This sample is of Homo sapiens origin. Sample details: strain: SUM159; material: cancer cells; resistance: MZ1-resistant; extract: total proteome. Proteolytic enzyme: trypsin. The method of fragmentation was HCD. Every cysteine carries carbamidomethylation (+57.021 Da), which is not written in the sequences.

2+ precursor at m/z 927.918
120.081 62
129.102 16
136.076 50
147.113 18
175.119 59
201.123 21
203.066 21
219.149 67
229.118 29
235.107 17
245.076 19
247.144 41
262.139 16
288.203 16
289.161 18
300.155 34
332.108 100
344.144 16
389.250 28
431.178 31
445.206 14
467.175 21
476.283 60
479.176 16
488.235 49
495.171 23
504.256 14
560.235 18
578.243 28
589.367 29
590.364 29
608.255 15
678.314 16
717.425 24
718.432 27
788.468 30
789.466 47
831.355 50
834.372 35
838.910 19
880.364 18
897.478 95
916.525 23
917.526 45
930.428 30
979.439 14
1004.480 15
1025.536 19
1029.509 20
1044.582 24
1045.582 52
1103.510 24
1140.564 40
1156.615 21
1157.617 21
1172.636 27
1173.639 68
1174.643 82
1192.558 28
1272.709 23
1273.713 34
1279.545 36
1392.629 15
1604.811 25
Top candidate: EVAYLGNEVSDEECLK
Confidence: probable, 90%
Modifications: only the fixed ones
Elemental formula: C78H123N19O31S
Calculated mass: 1853.8353 Da
Intensity explained: 14%
Bonds covered: 8 of 15
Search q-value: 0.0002
Species: Homo sapiens
Neutral mass: 1853.821 Da
Peak assignments:
120.081 62 ?
129.102 16 y1-H2O+
136.076 50 Y immonium
147.113 18 y1+
175.119 59 ?
201.123 21 a2+
203.066 21 ?
219.149 67 ?
229.118 29 b2+
235.107 17 ?
245.076 19 ?
247.144 41 ?
262.139 16 ?
288.203 16 ?
289.161 18 ?
300.155 34 b3+
332.108 100 ?
344.144 16 ?
389.250 28 ?
431.178 31 ?
445.206 14 b4-H2O+
467.175 21 ?
476.283 60 ?
479.176 16 ?
488.235 49 ?
495.171 23 ?
504.256 14 ?
560.235 18 ?
578.243 28 ?
589.367 29 ?
590.364 29 ?
608.255 15 ?
678.314 16 y5+
717.425 24 ?
718.432 27 ?
788.468 30 ?
789.466 47 ?
831.355 50 ?
834.372 35 ?
838.910 19 ?
880.364 18 y7+
897.478 95 ?
916.525 23 ?
917.526 45 ?
930.428 30 ?
979.439 14 y8+
1004.480 15 ?
1025.536 19 ?
1029.509 20 ?
1044.582 24 ?
1045.582 52 ?
1103.510 24 ?
1140.564 40 ?
1156.615 21 ?
1157.617 21 ?
1172.636 27 ?
1173.639 68 ?
1174.643 82 ?
1192.558 28 ?
1272.709 23 ?
1273.713 34 ?
1279.545 36 y11+
1392.629 15 y12+
1604.811 25 ?